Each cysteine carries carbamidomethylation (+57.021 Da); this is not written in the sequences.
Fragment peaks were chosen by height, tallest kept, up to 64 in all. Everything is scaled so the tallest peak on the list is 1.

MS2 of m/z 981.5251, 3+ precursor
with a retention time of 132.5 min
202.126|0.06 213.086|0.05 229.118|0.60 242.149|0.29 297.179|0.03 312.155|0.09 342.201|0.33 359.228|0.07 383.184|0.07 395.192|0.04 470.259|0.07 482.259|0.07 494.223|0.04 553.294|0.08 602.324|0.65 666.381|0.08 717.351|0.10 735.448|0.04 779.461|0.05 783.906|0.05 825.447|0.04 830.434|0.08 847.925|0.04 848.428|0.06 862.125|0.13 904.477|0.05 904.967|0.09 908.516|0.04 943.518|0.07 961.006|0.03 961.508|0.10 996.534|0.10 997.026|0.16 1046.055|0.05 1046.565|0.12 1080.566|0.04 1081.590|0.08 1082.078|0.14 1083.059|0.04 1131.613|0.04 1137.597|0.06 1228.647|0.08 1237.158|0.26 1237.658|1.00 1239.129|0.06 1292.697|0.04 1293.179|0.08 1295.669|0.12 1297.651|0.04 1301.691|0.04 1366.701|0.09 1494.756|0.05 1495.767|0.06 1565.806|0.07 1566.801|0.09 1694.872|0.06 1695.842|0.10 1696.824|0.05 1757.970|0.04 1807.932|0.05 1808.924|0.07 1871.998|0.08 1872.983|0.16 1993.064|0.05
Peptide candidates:
1. DLLQPDVAVALLEAQAGTGHIIDPATSAR	0.99
Mods: none | Precursor mass error: +0.9 ppm | Share of listed intensity explained: 57% | Neutral mass: 2941.553 Da | Order not fixed by the main ion series: D1-L2, P5-V7, G17-T18, P24-R29
Labelled peaks:
602.32	y6
717.35	y7
830.43	y8
943.52	y9
1080.57	y10
1137.60	y11
1295.67	y13
1366.70	y14
1494.76	y15
1565.81	y16
847.93	y17++
1807.93	y18
904.48	y18++
961.01	y19++
996.53	y20++
1046.06	y21++
1081.59	y22++
1237.16	y25++
229.12	b2
342.20	b3
470.26	b4
1228.65	y25-NH3++
213.09	int PD
242.15	int LQ
312.16	int PDV
482.26	int PDVAV
553.29	int PDVAVA
848.43	y17++ M+1
1046.57	y21++ M+1
1495.77	y15 M+1
1566.80	y16 M+1
1808.92	y18 M+1

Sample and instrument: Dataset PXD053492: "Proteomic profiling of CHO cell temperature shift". The sample analysed here came from Cricetulus griseus. The study asks how lowering culture temperature changes the proteome of a monoclonal antibody-producing CHO-K1 cell line. Shake-flask cultures were grown at 37 °C, and after 48 h some flasks were shifted to 31 °C while the others stayed at 37 °C. Cells were sampled for label-free LC-MS/MS proteomics. Cells were lysed in RIPA buffer with sonication, then digested with trypsin by semi-automated SP3. Peptides were separated by nano C18 reversed-phase LC with a 150 min gradient and analysed by Orbitrap DDA (top 20 HCD) in positive mode. The proteins underwent trypsin digestion. Acquisition: HCD on Orbitrap Eclipse.